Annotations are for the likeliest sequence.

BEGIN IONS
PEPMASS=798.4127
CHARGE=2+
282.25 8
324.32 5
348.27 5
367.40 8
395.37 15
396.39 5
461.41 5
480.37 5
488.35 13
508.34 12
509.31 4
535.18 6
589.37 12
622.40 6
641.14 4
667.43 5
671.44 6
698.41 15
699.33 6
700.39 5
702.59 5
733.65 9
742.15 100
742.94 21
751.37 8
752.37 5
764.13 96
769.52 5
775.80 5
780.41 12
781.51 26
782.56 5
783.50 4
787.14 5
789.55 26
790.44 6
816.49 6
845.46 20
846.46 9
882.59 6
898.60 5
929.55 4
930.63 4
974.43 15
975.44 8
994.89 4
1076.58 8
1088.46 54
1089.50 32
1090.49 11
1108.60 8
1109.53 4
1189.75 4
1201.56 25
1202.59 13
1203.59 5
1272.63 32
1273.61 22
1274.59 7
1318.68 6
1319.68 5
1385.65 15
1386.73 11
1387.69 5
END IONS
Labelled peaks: 535.18 (y(4)+); 698.41 (y(5)+); 845.46 (y(6)+); 974.43 (y(7)+); 1088.46 (y(8)+); 1201.56 (y(9)+); 1272.63 (y(10)+); 1385.65 (y(11)+); 742.15 (y(12)++); 324.32 (b(3)+); 395.37 (b(4)+); 508.34 (b(5)+); 622.40 (b(6)+); 751.37 (b(7)+); 898.60 (b(8)+); 1189.75 (b(10)+); 1318.68 (b(11)+); 480.37 (a(5)+); 789.55 (parent-H2O++); 396.39 (b(4)+ M+1); 509.31 (b(5)+ M+1); 699.33 (y(5)+ M+1); 752.37 (b(7)+ M+1); 846.46 (y(6)+ M+1); 975.44 (y(7)+ M+1); 1089.50 (y(8)+ M+1); 1202.59 (y(9)+ M+1); 1273.61 (y(10)+ M+1); 1319.68 (b(11)+ M+1); 1386.73 (y(11)+ M+1)
Best match: IPIAINEFYQEMK
Est. probability: 0.99
Mods: none
Chemical formula: C74H114N16O21S
Calculated monoisotopic mass: 1594.8065 Da
Mass error: +2.7 ppm
Intensity explained: 59%
Bond coverage: 11 of 12
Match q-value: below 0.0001
Residues the ladder does not order: M12-K13

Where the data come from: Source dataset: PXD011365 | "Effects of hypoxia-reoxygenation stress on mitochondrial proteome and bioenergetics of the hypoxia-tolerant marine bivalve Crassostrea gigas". In terms of species, the sample is from Magallana gigas. Experimental condition: material: gill mitochondria; extract: phosphoprotein-enriched mitochondrial proteins. Proteolysis: trypsin. Low-resolution MS/MS; allow 0.5 m/z on fragment masses.